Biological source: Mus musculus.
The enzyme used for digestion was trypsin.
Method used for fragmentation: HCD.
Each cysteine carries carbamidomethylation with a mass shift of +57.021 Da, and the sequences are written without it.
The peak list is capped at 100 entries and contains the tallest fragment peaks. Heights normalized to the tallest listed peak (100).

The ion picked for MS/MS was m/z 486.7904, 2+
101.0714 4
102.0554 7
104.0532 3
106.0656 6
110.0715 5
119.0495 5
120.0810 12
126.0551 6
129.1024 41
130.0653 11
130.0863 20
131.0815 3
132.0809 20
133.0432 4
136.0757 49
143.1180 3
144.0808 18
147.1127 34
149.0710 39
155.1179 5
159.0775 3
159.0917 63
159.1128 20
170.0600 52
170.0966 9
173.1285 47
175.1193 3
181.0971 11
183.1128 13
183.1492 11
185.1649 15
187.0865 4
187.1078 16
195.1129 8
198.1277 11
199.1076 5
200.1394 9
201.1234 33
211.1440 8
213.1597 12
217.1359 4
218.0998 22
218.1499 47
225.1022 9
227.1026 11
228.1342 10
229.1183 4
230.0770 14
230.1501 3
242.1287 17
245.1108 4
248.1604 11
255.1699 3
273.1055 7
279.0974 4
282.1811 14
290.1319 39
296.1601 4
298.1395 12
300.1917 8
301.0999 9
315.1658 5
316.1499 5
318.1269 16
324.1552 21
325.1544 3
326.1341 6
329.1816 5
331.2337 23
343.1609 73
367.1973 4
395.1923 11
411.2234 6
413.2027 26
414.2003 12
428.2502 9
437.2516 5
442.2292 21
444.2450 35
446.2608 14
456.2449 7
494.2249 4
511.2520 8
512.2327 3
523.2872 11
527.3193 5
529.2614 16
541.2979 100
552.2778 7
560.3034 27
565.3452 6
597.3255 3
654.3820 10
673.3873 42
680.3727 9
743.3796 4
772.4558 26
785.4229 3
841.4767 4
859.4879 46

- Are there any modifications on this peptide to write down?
  The answer is no.

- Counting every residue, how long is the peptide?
  9 amino acid residues.

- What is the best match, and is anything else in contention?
  ISVLNDIAK, probability 99%

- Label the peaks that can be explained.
  343.1609	int. LND
218.1499	y2
173.1285	a2
859.4879	y8
673.3873	y6
129.1024	y1-H2O
147.1127	y1
201.1234	b2
560.3034	y5
772.4558	y7
331.2337	y3
442.2292	int. VLND
130.0863	y1-NH3
282.1811	b3-H2O
446.2608	y4
183.1128	b2-H2O
414.2003	int. NDIA
428.2502	y4-H2O
200.1394	y2-H2O
300.1917	b3
456.2449	int. LNDI
527.3193	b5
841.4767	y8-H2O
Likely interfering peptide: WMIPPEAK, 2+, precursor 486.25. Ions: b2 318.1269, y4 444.2450, y5 541.2979, y6 654.3820, y7 785.4229